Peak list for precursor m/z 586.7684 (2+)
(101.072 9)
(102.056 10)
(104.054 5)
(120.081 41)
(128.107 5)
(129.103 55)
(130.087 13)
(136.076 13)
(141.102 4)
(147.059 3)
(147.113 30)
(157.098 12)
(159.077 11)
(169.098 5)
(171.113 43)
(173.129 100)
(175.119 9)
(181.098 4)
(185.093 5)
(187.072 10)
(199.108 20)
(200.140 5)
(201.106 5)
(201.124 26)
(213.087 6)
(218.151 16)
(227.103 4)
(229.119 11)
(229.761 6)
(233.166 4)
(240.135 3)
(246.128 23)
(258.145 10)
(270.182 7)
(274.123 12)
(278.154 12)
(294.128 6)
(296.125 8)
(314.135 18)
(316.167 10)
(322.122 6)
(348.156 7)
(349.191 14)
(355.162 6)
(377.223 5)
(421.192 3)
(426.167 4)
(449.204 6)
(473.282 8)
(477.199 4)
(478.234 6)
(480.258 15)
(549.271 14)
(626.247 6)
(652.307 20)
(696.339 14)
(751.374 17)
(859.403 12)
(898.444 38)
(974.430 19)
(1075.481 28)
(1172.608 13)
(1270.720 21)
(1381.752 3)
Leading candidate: PTDYFAEMAK
Confidence: 0.99
Other candidates: none
Formula: C53H77N11O17S
Monoisotopic mass: 1171.5220 Da
Precursor error: +0.2 ppm
Share of listed intensity explained: 49%
Backbone bonds with an ion: 9 of 9
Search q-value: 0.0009
From protein: Probable rRNA-processing protein EBP2 (Ebna1bp2, Q9D903)
Observed mass: 1171.522 Da
Stretches of unproven order: none
Ion assignments: Imm-E (102.056), Imm-M (104.054), Imm-F (120.081), y(1)-H2O (129.103), y(1)-NH3 (130.087), Imm-Y (136.076), y(1) (147.113), a(2) (171.113), b(2)-H2O (181.098), b(2) (199.108), y(2)-H2O (200.140), y(2)-NH3 (201.124), y(2) (218.151), b(3)-H2O (296.125), b(3) (314.135), internal FAE (348.156), y(3) (349.191), internal DYF (426.167), a(4) (449.204), b(4) (477.199), y(4) (478.234), y(5) (549.271), y(6) (696.339), y(7) (859.403), y(8) (974.430), y(9) (1075.481)

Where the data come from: The sample was taken from Mus musculus. The proteins had been digested by trypsin. Recorded on Q Exactive HF. The software merged each recognised isotope cluster into one peak at charge 1.